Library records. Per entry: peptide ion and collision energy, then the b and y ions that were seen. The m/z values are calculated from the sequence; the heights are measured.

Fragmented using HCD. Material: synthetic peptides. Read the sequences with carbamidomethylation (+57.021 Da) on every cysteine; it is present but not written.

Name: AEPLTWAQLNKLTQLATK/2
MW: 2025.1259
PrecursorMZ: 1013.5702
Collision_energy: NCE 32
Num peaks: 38
147.113 16 y1
201.087 17 b2
248.160 39 y2
298.140 31 b3
319.198 36 y3
411.224 10 b4
432.282 25 y4
512.271 21 b5
560.340 14 y5
629.380 5 y11²⁺
661.388 31 y6
664.898 8 y12²⁺
733.904 3 b13²⁺
757.938 17 y13²⁺
769.388 10 b7
774.472 20 y7
797.933 2 b14²⁺
808.462 31 y14²⁺
854.475 5 b15²⁺
865.004 3 y15²⁺
889.994 1 b16²⁺
897.446 6 b8
902.567 13 y8
913.530 100 y16²⁺
978.052 4 y17²⁺
1016.610 33 y9
1124.573 1 b10
1129.694 25 y10
1257.753 29 y11
1328.790 50 y12
1365.753 4 b12
1466.800 3 b13
1514.869 30 y13
1594.859 2 b14
1615.917 17 y14
1707.943 1 b15
1729.001 3 y15
1826.053 2 y16

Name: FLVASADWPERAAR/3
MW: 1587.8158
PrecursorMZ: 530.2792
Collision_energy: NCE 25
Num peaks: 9
261.160 27 b2
360.228 5 b3
443.238 15 y7²⁺
500.752 2 y8²⁺
536.270 4 y9²⁺
579.786 21 y10²⁺
615.305 53 y11²⁺
664.839 100 y12²⁺
721.381 7 y13²⁺

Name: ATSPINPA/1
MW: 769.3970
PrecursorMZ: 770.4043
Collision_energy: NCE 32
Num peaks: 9
187.108 68 y2
260.124 5 b3
301.151 100 y3
357.177 21 b4
470.261 27 b5
511.287 95 y5
584.304 38 b6
598.320 15 y6
681.357 6 b7

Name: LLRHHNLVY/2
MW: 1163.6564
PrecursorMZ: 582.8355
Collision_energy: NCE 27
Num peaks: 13
182.081 3 y1
281.150 4 y2
329.201 2 b5²⁺
383.277 3 b3
386.222 59 b6²⁺
442.764 100 b7²⁺
492.299 62 b8²⁺
520.335 6 b4
645.336 2 y5
657.394 9 b5
771.437 5 b6
884.521 4 b7
938.495 1 y7

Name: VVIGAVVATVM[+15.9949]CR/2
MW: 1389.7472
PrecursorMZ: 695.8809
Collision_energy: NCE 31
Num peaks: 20
175.119 5 y1
199.144 80 b2
312.228 8 b3
335.150 6 y2
369.250 16 b4
426.707 2 y7²⁺
440.287 56 b5
482.185 15 y3
539.355 31 b6
581.253 16 y4
596.812 4 y11²⁺
638.424 5 b7
682.301 43 y5
709.461 2 b8
753.338 91 y6
852.407 100 y7
951.475 42 y8
1022.512 16 y9
1079.534 57 y10
1192.618 26 y11

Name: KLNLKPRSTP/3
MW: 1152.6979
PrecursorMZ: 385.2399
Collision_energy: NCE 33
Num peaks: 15
116.071 48 y1
217.118 1 y2
242.186 5 b2
279.156 2 y5²⁺
343.203 2 y6²⁺
356.229 4 b3
399.745 2 y7²⁺
456.767 7 y8²⁺
460.251 10 y4
469.313 4 b4
519.825 1 b9²⁺
557.304 100 y5
685.399 10 y6
798.483 5 y7
912.526 2 y8

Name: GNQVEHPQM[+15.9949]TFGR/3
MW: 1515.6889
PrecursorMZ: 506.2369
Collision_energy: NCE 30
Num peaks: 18
172.072 33 b2
175.119 4 y1
232.140 8 y2
300.130 20 b3
379.209 14 y3
399.199 4 b4
426.705 69 y7²⁺
480.257 19 y4
495.235 56 y8²⁺
559.756 58 y9²⁺
609.290 93 y10²⁺
627.292 16 y5
665.300 23 b6
673.320 37 y11²⁺
755.350 8 y6
852.403 100 y7
989.462 5 y8
1118.505 3 y9

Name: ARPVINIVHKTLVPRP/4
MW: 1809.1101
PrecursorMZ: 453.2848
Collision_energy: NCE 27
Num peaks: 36
185.116 8 y3²⁺
269.179 4 b5²⁺
272.172 6 y2
326.200 13 b6²⁺
349.554 2 y9³⁺
369.224 100 y3
382.742 4 b7²⁺
387.249 2 y10³⁺
405.763 3 y7²⁺
424.267 94 b4
425.263 21 y11³⁺
432.277 1 b8²⁺
448.282 2 b12³⁺
462.958 2 y12³⁺
468.293 14 y4
474.293 47 y8²⁺
481.305 2 b13³⁺
500.806 2 b9²⁺
523.827 45 y9²⁺
528.331 1 y14³⁺
537.351 30 b5
564.854 6 b10²⁺
580.369 24 y10²⁺
581.377 12 y5
615.378 6 b11²⁺
637.391 55 y11²⁺
651.394 39 b6
671.919 7 b12²⁺
682.425 17 y6
693.933 3 y12²⁺
721.454 2 b13²⁺
764.478 9 b7
810.520 13 y7
863.546 2 b8
947.578 3 y8
1046.647 1 y9

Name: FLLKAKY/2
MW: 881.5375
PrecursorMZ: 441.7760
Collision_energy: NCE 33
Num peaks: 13
182.081 37 y1
261.160 55 b2
310.176 46 y2
311.700 9 y5²⁺
368.242 19 y6²⁺
374.244 5 b3
381.213 52 y3
502.339 3 b4
509.308 57 y4
573.376 13 b5
622.392 100 y5
701.471 3 b6
735.476 26 y6

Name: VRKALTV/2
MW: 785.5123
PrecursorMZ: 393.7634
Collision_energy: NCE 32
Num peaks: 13
118.086 37 y1
219.134 77 y2
228.158 4 b4²⁺
256.177 21 b2
284.700 18 b5²⁺
335.224 37 b6²⁺
344.229 51 y6²⁺
384.272 13 b3
455.309 50 b4
531.350 3 y5
568.393 100 b5
669.441 24 b6
687.451 34 y6